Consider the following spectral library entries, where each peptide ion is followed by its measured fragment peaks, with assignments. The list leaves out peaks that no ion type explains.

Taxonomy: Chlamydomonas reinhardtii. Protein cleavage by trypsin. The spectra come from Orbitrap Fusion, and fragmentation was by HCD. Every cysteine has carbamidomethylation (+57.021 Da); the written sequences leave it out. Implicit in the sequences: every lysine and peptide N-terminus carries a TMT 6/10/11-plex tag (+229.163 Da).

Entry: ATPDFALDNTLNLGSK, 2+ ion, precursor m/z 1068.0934
- 120.081 0.062 (F immonium)
- 171.112 0.049 (internal LG)
- 230.170 0.774 (cleaved tag)
- 273.213 0.158 (a_1)
- 301.208 0.505 (b_1)
- 360.155 0.055 (internal PDF)
- 374.260 0.256 (a_2)
- 376.276 0.396 (y_1)
- 402.255 1.000 (b_2)
- 431.191 0.054 (internal PDFA)
- 463.309 0.317 (y_2)
- 520.330 0.639 (y_3)
- 614.336 0.979 (b_4)
- 633.414 0.401 (y_4)
- 730.432 0.056 (y_5-NH3)
- 747.459 0.484 (y_5)
- 761.407 0.271 (b_5)
- 832.443 0.353 (b_6)
- 860.543 0.267 (y_6)
- 909.472 0.252 (y_15-NH3++)
- 945.525 0.223 (b_7)
- 961.596 0.162 (y_7)
- 1059.092 0.401 (precursor-H2O++)
- 1059.587 0.950 (precursor-NH3++)
- 1060.556 0.539 (b_8)
- 1075.635 0.606 (y_8)
- 1174.595 0.207 (b_9)
- 1190.659 0.271 (y_9)
- 1275.644 0.100 (b_10)
- 1303.752 0.186 (y_10)
- 1374.780 0.115 (y_11)
- 1388.730 0.057 (b_11)
- 1521.855 0.094 (y_12)
Probability correct: 0.99

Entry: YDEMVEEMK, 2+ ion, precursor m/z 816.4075
- 136.076 0.048 (Y immonium)
- 230.171 1.000 (cleaved tag)
- 365.238 0.157 (a_1)
- 376.276 0.604 (y_1)
- 393.234 0.282 (b_1)
- 507.318 0.380 (y_2)
- 508.259 0.760 (b_2)
- 609.305 0.148 (a_3)
- 618.354 0.056 (y_3-H2O)
- 636.363 0.358 (y_3)
- 637.299 0.507 (b_3)
- 740.355 0.097 (a_4)
- 747.396 0.081 (y_4-H2O)
- 765.404 0.503 (y_4)
- 768.345 0.580 (b_4)
- 807.400 0.385 (precursor-H2O++)
- 839.421 0.100 (a_5)
- 864.470 0.370 (y_5)
- 867.413 0.456 (b_5)
- 968.459 0.113 (a_6)
- 995.510 0.404 (y_6)
- 996.458 0.629 (b_6)
- 1097.504 0.101 (a_7)
- 1106.533 0.084 (y_7-H2O)
- 1124.552 0.558 (y_7)
- 1125.509 0.750 (b_7)
- 1239.578 0.420 (y_8)
- 1256.544 0.282 (b_8)
Probability correct: 0.99

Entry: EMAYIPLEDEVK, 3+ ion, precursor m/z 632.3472
- 102.055 0.011 (E immonium)
- 136.076 0.069 (Y immonium)
- 183.149 0.202 (internal IP-CO)
- 211.145 0.152 (internal IP)
- 217.082 0.014 (internal ED-CO)
- 227.066 0.017 (internal ED-H2O)
- 230.171 0.061 (cleaved tag)
- 243.134 0.042 (internal LE)
- 245.077 0.035 (internal ED)
- 340.187 0.110 (internal PLE)
- 356.109 0.015 (internal EDE-H2O)
- 358.161 0.012 (internal LED)
- 359.211 0.033 (b_1)
- 374.119 0.012 (internal EDE)
- 376.276 0.489 (y_1)
- 455.215 0.146 (internal PLED)
- 475.345 0.310 (y_2)
- 490.254 0.060 (b_2)
- 520.796 0.028 (y_7-H2O++)
- 529.801 0.133 (y_7++)
- 533.296 0.031 (a_3)
- 561.291 0.361 (b_3)
- 584.257 0.060 (internal PLEDE)
- 586.377 0.039 (y_3-H2O)
- 604.388 0.191 (y_3)
- 696.361 0.107 (a_4)
- 701.405 0.017 (y_4-H2O)
- 719.416 0.348 (y_4)
- 724.355 1.000 (b_4)
- 809.447 0.083 (a_5)
- 830.449 0.079 (y_5-H2O)
- 837.440 0.799 (b_5)
- 848.458 0.344 (y_5)
- 961.542 0.113 (y_6)
- 1040.590 0.012 (y_7-H2O)
- 1047.577 0.037 (b_7)
- 1058.596 0.180 (y_7)
Probability correct: 0.99

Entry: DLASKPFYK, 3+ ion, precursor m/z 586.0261
- 120.080 0.106 (F immonium)
- 136.076 0.163 (Y immonium)
- 230.170 0.645 (cleaved tag)
- 345.198 0.278 (b_1)
- 376.276 0.538 (y_1)
- 430.284 0.048 (a_2)
- 458.284 0.153 (b_2)
- 487.309 0.716 (b_5++)
- 529.323 0.186 (b_3)
- 535.836 0.072 (b_6++)
- 539.340 0.229 (y_2)
- 570.861 0.079 (y_5++)
- 614.380 0.167 (y_6++)
- 616.356 0.087 (b_4)
- 649.898 0.222 (y_7++)
- 686.410 0.133 (y_3)
- 690.897 0.098 (b_8++)
- 691.401 0.121 (b_8++ iso1)
- 706.442 0.455 (y_8++)
- 783.462 1.000 (y_4)
- 973.612 0.059 (b_5)
Probability correct: 0.99